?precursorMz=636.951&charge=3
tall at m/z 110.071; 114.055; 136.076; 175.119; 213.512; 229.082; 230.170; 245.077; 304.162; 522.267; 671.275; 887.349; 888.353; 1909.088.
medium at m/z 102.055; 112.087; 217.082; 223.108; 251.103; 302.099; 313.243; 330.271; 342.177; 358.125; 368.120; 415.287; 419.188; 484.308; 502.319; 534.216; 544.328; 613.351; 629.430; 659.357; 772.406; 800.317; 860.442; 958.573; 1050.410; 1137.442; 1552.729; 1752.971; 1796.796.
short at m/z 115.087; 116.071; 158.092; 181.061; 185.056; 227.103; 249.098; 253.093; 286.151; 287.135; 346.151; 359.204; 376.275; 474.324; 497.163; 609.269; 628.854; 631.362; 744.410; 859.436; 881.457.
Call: [+42.0106]-ADEGK[+229.1629]SYSEHDDER (prob. 99%)
Calculated mass: 1907.8336 Da
Intensity explained: 75%
Bonds covered: 12 of 13
Protein's organism: Homo sapiens
Precursor neutral mass: 1907.831 Da
Stretches of unproven order: G4-K5
Ions assigned: 102.055 imm. E; 110.071 imm. H; 112.087 imm. R-NH3; 114.055 b1; 136.076 imm. Y; 158.092 y1-NH3; 175.119 y1; 217.082 internal SE; 223.108 internal SY-CO; 229.082 b2; 230.170 intact tag; 245.077 internal DE; 251.103 internal SY; 253.093 internal HD; 286.151 y2-H2O; 287.135 y2-NH3; 302.099 internal DEG; 304.162 y2; 358.125 b3; 368.120 internal HDD; 415.287 internal GK[+229.1629]; 419.188 y3; 484.308 internal GK[+229.1629]S-H2O; 497.163 internal EHDD; 502.319 internal GK[+229.1629]S; 534.216 y4; 544.328 internal EGK[+229.1629]; 631.362 internal EGK[+229.1629]S; 659.357 internal DEGK[+229.1629]; 671.275 y5; 744.410 a5; 772.406 b5; 800.317 y6; 859.436 b6; 887.349 y7; 888.353 y7 isotope; 1050.410 y8; 1137.442 y9

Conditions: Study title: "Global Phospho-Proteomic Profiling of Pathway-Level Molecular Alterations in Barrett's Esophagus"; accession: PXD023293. The sample was sourced from Homo sapiens. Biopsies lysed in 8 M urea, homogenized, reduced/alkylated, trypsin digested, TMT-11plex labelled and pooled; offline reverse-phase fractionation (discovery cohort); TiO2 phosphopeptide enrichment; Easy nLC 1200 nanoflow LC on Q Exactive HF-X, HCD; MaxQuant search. The sample: material: esophageal biopsy; multiplexed: Barrett's esophagus, paired adjacent normal and non-Barrett's control biopsies. The protease here was trypsin. These spectra were measured on Q Exactive HF-X. Charge deconvolution was applied to those fragments whose charge was readable.